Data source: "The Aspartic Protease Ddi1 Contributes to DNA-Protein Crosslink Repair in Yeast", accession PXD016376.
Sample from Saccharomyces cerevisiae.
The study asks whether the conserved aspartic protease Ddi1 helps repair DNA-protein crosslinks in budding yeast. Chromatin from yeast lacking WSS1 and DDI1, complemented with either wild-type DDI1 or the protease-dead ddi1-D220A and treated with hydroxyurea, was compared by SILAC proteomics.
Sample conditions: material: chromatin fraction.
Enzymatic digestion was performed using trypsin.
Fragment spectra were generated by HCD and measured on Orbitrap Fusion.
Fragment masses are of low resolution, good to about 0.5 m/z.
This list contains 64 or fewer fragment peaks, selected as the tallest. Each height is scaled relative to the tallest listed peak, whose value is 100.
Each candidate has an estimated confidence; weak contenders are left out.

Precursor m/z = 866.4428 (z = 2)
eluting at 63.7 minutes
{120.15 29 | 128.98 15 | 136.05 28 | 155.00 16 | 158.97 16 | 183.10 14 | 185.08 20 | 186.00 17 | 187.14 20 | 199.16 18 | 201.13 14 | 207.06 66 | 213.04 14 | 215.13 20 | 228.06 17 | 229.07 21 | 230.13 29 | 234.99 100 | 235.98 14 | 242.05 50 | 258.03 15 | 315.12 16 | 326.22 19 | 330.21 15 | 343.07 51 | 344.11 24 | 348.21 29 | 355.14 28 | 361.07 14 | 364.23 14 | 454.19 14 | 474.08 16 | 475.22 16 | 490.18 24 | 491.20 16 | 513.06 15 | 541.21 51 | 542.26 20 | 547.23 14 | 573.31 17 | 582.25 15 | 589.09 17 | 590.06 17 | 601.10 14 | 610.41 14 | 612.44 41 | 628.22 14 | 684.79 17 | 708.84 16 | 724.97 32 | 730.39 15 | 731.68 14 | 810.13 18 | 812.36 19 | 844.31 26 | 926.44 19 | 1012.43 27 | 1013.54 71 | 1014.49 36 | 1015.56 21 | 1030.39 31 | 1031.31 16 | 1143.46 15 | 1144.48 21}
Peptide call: SFLQGWSNSLAGELSK[Label:13C(6)15N(2)] (prob. 99%)
Monoisotopic mass: 1730.8719 Da
Explained intensity: 40%
Protein match: Very-long-chain 3-oxoacyl-CoA reductase (IFA38, P38286)
Position in protein: 228-243
Order taken from the database: S1-F2, Q4-W6, S9-L10, G12-E13
Annotated peaks: y1 = 155.00; y2 = 242.05; y3 = 355.14; y5 = 541.21; y6 = 612.44; y8 = 812.36; y9 = 926.44; y10 = 1013.54; b2 = 234.99; b3 = 348.21; b3-H2O = 330.21; a2 = 207.06; immonium F = 120.15; immonium W = 158.97; y5 isotope = 542.26; y10 isotope = 1014.49